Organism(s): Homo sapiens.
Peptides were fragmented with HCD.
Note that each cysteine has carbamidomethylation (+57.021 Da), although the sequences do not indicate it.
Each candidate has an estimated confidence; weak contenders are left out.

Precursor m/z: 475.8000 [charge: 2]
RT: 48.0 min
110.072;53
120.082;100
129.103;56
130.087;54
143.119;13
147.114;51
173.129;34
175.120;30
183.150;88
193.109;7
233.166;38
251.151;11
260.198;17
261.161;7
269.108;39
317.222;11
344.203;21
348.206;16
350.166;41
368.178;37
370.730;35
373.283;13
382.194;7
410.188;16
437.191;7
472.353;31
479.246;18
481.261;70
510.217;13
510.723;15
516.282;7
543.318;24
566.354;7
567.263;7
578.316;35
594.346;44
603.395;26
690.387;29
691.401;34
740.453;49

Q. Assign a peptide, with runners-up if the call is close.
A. PIHMVLIK
ID confidence: 99%
Also possible: none in contention

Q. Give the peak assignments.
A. 110.07 -> imm. H; 129.10 -> y1-H2O; 130.09 -> y1-NH3; 147.11 -> y1; 183.15 -> a2; 251.15 -> int IH; 260.20 -> y2; 269.11 -> int HM; 344.20 -> int MVL; 348.21 -> b3; 368.18 -> int HMV; 370.73 -> y6++; 373.28 -> y3; 382.19 -> int IHM; 472.35 -> y4; 479.25 -> b4; 481.26 -> int IHMV; 578.32 -> b5; 603.40 -> y5; 691.40 -> b6; 740.45 -> y6

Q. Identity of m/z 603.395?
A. The m/z 603.395 peak is y5, meaning the last 5 residues (MVLIK), charge 1+.